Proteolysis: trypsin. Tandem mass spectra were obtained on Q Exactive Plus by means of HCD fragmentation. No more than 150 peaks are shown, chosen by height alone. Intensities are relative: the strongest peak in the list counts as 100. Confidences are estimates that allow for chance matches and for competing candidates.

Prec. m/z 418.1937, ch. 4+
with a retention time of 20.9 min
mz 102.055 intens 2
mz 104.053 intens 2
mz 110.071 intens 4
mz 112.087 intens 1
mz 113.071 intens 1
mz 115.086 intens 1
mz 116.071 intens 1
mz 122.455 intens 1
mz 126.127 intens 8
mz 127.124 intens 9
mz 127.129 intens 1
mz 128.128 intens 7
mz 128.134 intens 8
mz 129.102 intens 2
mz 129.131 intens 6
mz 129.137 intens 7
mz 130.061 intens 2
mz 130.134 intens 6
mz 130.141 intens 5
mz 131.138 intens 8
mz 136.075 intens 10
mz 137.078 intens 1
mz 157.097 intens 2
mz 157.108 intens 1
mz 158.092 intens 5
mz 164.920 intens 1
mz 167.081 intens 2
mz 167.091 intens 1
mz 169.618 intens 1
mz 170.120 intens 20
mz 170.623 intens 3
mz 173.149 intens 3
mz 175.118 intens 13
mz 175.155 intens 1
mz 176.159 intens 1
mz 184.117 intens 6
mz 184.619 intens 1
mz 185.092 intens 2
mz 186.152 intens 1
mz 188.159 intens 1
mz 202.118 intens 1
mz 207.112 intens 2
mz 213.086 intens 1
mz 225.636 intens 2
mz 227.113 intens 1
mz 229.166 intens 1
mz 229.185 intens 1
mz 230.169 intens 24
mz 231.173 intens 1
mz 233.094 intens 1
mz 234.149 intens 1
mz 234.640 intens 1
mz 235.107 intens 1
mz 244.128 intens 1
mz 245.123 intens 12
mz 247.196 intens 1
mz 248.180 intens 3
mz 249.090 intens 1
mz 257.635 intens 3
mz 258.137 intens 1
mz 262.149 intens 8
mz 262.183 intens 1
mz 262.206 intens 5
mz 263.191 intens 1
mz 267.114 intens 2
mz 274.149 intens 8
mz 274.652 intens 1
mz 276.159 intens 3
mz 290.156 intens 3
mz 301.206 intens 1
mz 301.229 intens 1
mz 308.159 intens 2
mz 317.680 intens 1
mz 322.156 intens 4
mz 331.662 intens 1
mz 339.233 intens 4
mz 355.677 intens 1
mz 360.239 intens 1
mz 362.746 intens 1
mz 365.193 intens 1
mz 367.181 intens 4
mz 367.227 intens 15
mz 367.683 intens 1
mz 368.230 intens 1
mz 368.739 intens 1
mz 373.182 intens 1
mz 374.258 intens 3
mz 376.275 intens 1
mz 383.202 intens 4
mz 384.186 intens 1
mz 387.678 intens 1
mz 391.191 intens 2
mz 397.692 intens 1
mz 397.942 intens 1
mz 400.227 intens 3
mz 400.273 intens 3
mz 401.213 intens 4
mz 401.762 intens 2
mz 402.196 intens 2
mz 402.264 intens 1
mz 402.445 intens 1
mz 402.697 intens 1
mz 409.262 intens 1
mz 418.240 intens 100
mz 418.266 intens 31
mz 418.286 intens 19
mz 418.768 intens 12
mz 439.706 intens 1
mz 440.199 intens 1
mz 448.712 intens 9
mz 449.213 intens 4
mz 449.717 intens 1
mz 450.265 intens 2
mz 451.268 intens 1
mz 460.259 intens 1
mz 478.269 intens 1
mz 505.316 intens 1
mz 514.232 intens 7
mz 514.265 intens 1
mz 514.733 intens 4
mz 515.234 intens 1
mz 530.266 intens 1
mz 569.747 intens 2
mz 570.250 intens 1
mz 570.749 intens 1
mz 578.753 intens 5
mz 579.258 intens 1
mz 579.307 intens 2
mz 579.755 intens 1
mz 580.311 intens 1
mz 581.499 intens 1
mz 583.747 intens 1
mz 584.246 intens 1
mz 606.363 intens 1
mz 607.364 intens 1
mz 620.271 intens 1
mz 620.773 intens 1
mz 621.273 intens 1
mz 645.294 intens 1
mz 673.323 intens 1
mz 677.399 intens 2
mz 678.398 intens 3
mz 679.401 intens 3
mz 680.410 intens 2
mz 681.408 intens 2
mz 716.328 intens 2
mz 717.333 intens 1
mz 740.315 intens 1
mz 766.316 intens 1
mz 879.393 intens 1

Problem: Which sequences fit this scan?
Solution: (+229.16)-HM(+15.99)EMYADRESR (prob. 99%)

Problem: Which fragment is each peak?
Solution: 175.118 = y1, 262.149 = y2, 391.191 = y3, 274.149 = y4^2, 331.662 = y5^2, 367.181 = y6^2, 245.123 = y6^3, 448.712 = y7^2, 514.232 = y8^2, 578.753 = y9^2, 367.227 = b1, 184.117 = b1^2, 514.265 = b2, 257.635 = b2^2, 322.156 = b3^2, 387.678 = b4^2, 157.108 = y1-H2O, 158.092 = y1-NH3, 373.182 = y3-H2O, 530.266 = y4-NH3, 645.294 = y5-NH3, 716.328 = y6-NH3, 879.393 = y7-NH3, 439.706 = y7-H2O^2, 440.199 = y7-NH3^2, 569.747 = y9-H2O^2, 450.265 = b2-CH4SO, 579.307 = b3-CH4SO, 339.233 = a1, 402.196 = prec-CH4SO^4, 207.112 = internal-YA-CO, 235.107 = internal-YA, 102.055 = Imm-E, 104.053 = Imm-M, 110.071 = Imm-H, 112.087 = Imm-R-NH3, 136.075 = Imm-Y, 230.169 = cleaved tag, 126.127 = tag reporter, 127.124 = tag reporter, 127.129 = tag reporter, 128.128 = tag reporter, 128.134 = tag reporter, 129.131 = tag reporter, 129.137 = tag reporter, 130.134 = tag reporter, 130.141 = tag reporter, 131.138 = tag reporter, 137.078 = Imm-Y 13C, 184.619 = b1^2 13C, 231.173 = cleaved tag 13C, 258.137 = b2^2 13C, 274.652 = y4^2 13C, 367.683 = y6^2 13C, 368.230 = b1 13C, 402.445 = prec-CH4SO^4 13C, 449.213 = y7^2 13C, 449.717 = y7^2 13C2, 451.268 = b2-CH4SO 13C, 514.733 = y8^2 13C, 515.234 = y8^2 13C2, 570.250 = y9-H2O^2 13C, 570.749 = y9-H2O^2 13C2, 579.258 = y9^2 13C, 579.755 = y9^2 13C2, 580.311 = b3-CH4SO 13C, 717.333 = y6-NH3 13C

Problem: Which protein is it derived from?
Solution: Acetyl-CoA carboxylase 1 (Acaca, Q5SWU9), residues 2103 to 2113.

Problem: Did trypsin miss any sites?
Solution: 1 missed: after R8.